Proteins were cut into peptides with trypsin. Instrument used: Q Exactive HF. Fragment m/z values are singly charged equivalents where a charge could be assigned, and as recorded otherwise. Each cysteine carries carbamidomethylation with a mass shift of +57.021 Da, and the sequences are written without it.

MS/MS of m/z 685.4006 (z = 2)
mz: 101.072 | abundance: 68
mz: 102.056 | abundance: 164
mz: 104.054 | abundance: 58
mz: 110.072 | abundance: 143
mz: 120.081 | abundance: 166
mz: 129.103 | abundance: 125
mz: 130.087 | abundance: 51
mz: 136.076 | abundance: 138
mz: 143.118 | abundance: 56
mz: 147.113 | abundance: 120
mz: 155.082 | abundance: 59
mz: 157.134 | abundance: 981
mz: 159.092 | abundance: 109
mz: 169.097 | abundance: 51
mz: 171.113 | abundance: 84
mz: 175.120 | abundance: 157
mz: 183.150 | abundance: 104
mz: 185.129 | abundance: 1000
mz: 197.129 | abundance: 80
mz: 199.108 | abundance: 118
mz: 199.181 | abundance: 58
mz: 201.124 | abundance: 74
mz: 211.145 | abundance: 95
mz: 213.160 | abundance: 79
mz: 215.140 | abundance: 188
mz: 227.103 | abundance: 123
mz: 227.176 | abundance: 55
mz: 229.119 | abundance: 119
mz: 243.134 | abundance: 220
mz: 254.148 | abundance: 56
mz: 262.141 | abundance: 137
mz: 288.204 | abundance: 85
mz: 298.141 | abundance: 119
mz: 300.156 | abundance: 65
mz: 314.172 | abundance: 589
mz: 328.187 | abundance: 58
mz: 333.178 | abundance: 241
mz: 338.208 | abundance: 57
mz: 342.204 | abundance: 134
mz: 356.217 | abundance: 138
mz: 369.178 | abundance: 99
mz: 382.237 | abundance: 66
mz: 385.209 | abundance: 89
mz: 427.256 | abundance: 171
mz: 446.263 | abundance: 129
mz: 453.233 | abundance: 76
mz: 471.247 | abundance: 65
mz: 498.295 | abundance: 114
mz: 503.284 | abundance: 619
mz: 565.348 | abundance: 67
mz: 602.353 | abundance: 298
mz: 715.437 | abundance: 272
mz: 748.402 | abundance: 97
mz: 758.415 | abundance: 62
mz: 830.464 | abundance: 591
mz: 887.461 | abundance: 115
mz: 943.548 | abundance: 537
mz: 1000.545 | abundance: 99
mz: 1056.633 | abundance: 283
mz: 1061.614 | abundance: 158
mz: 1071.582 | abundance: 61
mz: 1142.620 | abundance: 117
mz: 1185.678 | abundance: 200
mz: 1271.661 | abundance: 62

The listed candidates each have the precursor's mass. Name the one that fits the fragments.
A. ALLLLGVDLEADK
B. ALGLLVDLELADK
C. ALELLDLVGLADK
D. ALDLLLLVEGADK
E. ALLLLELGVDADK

C, namely ALELLDLVGLADK.

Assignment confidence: 99%
Assigned peaks: y(1) at 147.113; y(2) at 262.141; y(3) at 333.178; y(4) at 446.263; y(5) at 503.284; y(6) at 602.353; y(7) at 715.437; y(8) at 830.464; y(9) at 943.548; y(10) at 1056.633; y(11) at 1185.678; b(2) at 185.129; b(3) at 314.172; b(4) at 427.256; y(1)-H2O at 129.103; y(1)-NH3 at 130.087; a(2) at 157.134; internal-GL-CO at 143.118; internal-GL at 171.113; internal-LL-CO at 199.181; internal-LD-CO at 201.124; internal-LV at 213.160; internal-LE-CO at 215.140; internal-LL at 227.176; internal-LD at 229.119; internal-LE at 243.134; internal-LAD at 300.156; internal-DLV at 328.187; internal-LEL-H2O at 338.208; internal-LLD at 342.204; internal-LEL at 356.217; internal-DLVG at 385.209; internal-ELLD at 471.247; E immonium at 102.056